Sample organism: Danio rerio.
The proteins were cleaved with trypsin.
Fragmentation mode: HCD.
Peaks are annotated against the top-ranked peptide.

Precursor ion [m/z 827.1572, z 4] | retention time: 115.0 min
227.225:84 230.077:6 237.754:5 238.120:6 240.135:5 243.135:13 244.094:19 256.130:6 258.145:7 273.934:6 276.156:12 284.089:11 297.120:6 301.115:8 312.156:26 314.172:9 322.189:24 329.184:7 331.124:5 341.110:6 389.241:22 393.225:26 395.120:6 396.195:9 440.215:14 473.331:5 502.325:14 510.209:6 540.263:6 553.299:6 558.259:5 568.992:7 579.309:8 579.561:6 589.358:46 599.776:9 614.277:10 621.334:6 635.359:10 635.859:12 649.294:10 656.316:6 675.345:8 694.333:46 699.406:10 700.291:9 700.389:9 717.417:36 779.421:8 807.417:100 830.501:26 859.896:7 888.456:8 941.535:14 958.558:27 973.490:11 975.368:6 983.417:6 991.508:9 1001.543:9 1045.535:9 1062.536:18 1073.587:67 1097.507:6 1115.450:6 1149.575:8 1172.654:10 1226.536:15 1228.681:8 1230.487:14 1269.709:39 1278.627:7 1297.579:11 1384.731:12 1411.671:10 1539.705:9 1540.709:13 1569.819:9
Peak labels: {"b7": 807.42, "y9": 1073.59, "y5": 589.36, "b6": 694.33, "y11": 1269.71, "y6": 717.42, "y8": 958.56, "int. DPV": 312.16, "y7": 830.50, "b4": 393.23, "b3": 322.19, "y3": 389.24, "int. QD": 244.09, "b10": 1062.54, "y8-17": 941.54, "y4": 502.33, "int. QDPV": 440.22, "int. LE": 243.14, "y12": 1384.73, "y11^2 M+1": 635.86, "y2": 276.16, "b9-18": 973.49, "y11^2": 635.36, "y10": 1172.65, "y6-18": 699.41, "b9": 991.51, "y6-17": 700.39, "y14": 1569.82, "a7": 779.42, "int. GQD": 301.12, "b5": 579.31, "b11": 1149.58, "y2-18": 258.15, "b16-18^2": 859.90, "int. LQS": 329.18, "int. PVDQL": 553.30, "int. ND": 230.08, "int. PSA": 256.13, "int. HAWD": 510.21, "int. PSA-18": 238.12, "int. NDT": 331.12}
Ranked matches:
1. ALHAWDLPSASQNDTEGQDPVDQLQSLLEK (confident, 99%)
Modifications: none; Theoretical neutral mass: 3304.5848 Da; Explained intensity: 68%; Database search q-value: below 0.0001; Observed mass: 3304.600 Da; Stretches of unproven order: A1-H3, P8-S9, Q12-E16, G17-Q18, E29-K30